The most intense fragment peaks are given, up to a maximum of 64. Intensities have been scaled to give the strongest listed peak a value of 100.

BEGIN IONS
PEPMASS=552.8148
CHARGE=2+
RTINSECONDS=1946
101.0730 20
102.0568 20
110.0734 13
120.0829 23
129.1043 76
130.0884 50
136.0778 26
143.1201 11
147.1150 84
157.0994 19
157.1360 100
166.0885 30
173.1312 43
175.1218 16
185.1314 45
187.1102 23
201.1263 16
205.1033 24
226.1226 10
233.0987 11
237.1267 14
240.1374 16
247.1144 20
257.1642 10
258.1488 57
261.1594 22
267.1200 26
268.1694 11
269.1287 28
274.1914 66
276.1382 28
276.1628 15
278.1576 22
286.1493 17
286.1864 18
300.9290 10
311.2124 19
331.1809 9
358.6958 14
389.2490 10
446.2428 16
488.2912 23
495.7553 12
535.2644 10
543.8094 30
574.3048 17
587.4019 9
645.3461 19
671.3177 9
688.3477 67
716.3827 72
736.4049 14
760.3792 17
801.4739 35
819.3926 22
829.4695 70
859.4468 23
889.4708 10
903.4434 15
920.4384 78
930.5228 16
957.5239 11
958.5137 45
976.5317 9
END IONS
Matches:
  ERPVYALQ[+0.9840]K | firm
Mass error: +15.9 ppm | Cleavages seen: 5 of 8 | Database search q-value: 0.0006 | From protein: Large ribosomal subunit protein bL17 (rplQ, A0A1D2LJE7) | Taxon: Brochothrix thermosphacta | Residues the ladder does not order: R2-Y5
Peak labels:
147.1150 → y1
129.1043 → y1-H2O
716.3827 → b6
829.4695 → b7
258.1488 → y2-H2O
130.0884 → y1-NH3
958.5137 → b8
801.4739 → a7
543.8094 → parent-H2O²⁺
269.1287 → b2-NH3
136.0778 → Imm-Y
488.2912 → y8²⁺
102.0568 → a1
645.3461 → b5
930.5228 → a8
276.1628 → y2
358.6958 → b6²⁺
389.2490 → y3

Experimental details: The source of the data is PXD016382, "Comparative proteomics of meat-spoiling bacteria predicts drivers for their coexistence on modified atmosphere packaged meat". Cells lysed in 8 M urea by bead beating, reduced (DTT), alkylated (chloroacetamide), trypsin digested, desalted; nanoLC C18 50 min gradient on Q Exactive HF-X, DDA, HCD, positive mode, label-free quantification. The sample: material: bacterial cells; medium: meat simulation medium; time: exponential growth phase. The digestion used trypsin. Instrument and fragmentation method: Q Exactive HF-X, HCD.